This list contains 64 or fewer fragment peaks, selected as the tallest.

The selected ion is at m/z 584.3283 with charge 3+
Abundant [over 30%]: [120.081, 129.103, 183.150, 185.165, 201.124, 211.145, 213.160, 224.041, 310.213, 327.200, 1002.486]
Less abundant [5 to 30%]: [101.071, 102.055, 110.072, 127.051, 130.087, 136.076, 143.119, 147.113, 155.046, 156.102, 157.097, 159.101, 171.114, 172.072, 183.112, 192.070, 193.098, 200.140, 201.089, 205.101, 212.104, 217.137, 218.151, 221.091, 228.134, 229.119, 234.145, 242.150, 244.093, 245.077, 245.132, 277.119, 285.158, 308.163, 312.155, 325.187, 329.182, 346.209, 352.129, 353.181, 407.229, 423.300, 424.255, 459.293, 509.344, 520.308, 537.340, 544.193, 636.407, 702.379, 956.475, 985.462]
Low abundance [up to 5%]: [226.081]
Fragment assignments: 147.113 [y1 +K] | 218.151 [y2 +A] | 346.209 [y3 +Q] | 459.293 [y4 +I] | 702.379 [y6 +NE] | 1002.486 [y9 +GNE] | 213.160 [b2 +VL] | 327.200 [b3 +N] | 424.255 [b4 +P] | 537.340 [b5 +I] | 636.407 [b6 +V] | 129.103 [y1-H2O] | 130.087 [y1-NH3] | 200.140 [y2-H2O] | 201.124 [y2-NH3] | 329.182 [y3-NH3] | 985.462 [y9-NH3] | 407.229 [b4-NH3] | 520.308 [b5-NH3] | 185.165 [a2] | 509.344 [a5] | 143.119 [internal IG-CO] | 171.114 [internal IG] | 172.072 [internal GN] | 183.150 [internal PI-CO] | 211.145 [internal PI] | 212.104 [internal NP] | 226.081 [internal NE-H2O] | 228.134 [internal LN] | 242.150 [internal IQ] | 244.093 [internal NE] | 285.158 [internal IGN] | 310.213 [internal PIV] | 325.187 [internal LNP] | 101.071 [imm Q] | 102.055 [imm E]
Putative peptide: VLNPIVIGNENEIQAK (99%)
Mods: none
Theoretical neutral mass: 1749.9625 Da
Mass error: +0.3 ppm
Share of listed intensity explained: 72%
Bonds covered: 11 of 15
Protein: Phosphate acetyltransferase (pta, P39646)
Residues: 41-56

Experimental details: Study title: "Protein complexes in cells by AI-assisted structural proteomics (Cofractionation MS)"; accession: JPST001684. Sample source (organism): Bacillus subtilis subsp. subtilis str. 168. Sample conditions: strain: 168. Protease used: trypsin. The peptides were measured on Q Exactive.